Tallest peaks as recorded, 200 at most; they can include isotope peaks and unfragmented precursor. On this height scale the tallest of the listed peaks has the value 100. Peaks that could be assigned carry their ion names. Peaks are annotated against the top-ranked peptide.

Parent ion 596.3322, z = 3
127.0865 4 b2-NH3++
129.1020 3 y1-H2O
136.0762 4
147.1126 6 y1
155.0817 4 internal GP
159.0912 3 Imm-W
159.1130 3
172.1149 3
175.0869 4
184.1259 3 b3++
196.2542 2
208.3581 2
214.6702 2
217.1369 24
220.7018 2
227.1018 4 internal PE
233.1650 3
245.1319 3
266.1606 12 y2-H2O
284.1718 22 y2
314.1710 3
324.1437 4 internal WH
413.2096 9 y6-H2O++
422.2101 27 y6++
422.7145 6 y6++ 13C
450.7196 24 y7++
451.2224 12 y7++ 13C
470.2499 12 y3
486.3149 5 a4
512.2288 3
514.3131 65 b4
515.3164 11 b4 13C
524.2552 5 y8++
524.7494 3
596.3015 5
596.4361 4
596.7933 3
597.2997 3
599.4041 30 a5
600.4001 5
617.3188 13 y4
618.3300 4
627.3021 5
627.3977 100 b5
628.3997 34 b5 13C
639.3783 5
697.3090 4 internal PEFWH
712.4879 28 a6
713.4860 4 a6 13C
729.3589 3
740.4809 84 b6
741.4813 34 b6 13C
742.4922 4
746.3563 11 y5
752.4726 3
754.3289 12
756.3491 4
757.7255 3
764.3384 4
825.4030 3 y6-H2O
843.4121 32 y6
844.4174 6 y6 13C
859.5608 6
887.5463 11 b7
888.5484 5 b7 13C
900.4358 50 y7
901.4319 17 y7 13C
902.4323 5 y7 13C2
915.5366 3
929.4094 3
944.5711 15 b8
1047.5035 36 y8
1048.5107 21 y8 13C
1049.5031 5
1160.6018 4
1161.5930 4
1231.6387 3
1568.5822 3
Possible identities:
* RIPFILFGPEFWHK [0.99]
Modifications: none
Molecular formula: C91H127N21O17
Calculated mass: 1785.9719 Da
Error: +1.6 ppm
Intensity explained: 83%
Cleavages seen: 11 of 13
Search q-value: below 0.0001
From protein: AMP nucleosidase (Pden_2515, A1B508)
Residues: 229-242
Taxon: Paracoccus denitrificans

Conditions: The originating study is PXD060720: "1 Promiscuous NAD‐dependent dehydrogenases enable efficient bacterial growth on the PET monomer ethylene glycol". The analysed material came from Paracoccus denitrificans SD1. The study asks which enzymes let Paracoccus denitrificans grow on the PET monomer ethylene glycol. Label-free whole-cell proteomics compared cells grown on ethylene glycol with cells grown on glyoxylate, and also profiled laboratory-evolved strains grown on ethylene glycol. The protease here was trypsin. The peptide ions were fragmented by HCD; the mass spectrometer was Orbitrap Exploris 480.